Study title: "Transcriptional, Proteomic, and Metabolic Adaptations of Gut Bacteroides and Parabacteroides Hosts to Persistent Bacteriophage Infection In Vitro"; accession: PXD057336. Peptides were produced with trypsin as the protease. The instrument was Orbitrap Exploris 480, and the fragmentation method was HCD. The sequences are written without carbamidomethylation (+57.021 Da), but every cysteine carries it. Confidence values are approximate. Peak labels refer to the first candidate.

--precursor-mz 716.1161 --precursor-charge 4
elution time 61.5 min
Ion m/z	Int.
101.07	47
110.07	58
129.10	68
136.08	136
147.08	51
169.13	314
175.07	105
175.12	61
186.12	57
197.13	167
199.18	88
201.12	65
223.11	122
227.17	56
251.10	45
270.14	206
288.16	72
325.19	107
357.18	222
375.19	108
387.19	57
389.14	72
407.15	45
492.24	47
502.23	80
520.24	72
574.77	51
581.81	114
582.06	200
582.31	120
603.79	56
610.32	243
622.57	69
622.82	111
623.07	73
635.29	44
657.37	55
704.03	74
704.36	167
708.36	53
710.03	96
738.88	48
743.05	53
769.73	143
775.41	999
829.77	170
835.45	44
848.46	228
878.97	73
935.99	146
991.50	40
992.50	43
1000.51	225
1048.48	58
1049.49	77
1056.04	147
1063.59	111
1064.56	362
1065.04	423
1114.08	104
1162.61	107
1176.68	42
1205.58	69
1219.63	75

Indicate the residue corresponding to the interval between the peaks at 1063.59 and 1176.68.
Peak-to-peak difference 113.09; matches leucine or isoleucine (L/I), residue mass 113.08.

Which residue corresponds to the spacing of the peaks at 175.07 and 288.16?
Spacing 113.09 -> leucine or isoleucine (L/I), residue mass 113.08.

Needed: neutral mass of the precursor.
It is 2860.435 Da, since (m/z − 1.00728) × 4 gives that value.

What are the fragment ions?
* 175.12 = y1 +R
* 848.46 = y7
* 1063.59 = y9 +SK
* 1176.68 = y10 +L
* 657.37 = y11^2 +H
* 835.45 = y14^2 +EVQ
* 878.97 = y15^2 +S
* 935.99 = y16^2 +N
* 1000.51 = y17^2 +E
* 1064.56 = y18^2 +Q
* 710.03 = y18^3
* 1114.08 = y19^2 +V
* 743.05 = y19^3
* 1162.61 = y20^2 +P
* 775.41 = y20^3
* 829.77 = y21^3 +Y
* 175.07 = b2 +SS
* 288.16 = b3 +I
* 375.19 = b4 +S
* 1056.04 = b19^2
* 704.36 = b19^3
* 991.50 = y17-H2O^2
* 270.14 = b3-H2O
* 357.18 = b4-H2O
* 520.24 = b5-H2O
* 147.08 = a2
* 169.13 = int PV-CO
* 197.13 = int PV
* 201.12 = int SI
* 223.11 = int SY-CO
* 251.10 = int SY
* 325.19 = int PVQ
* 101.07 = immonium Q
* 110.07 = immonium H
* 136.08 = immonium Y

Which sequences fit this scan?
SSISYPVQENSEVQHLSKPQVSVYR (confident)

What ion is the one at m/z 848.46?
For m/z 848.46, the assignment is y7: the last 7 residues (PQVSVYR), charge 1+.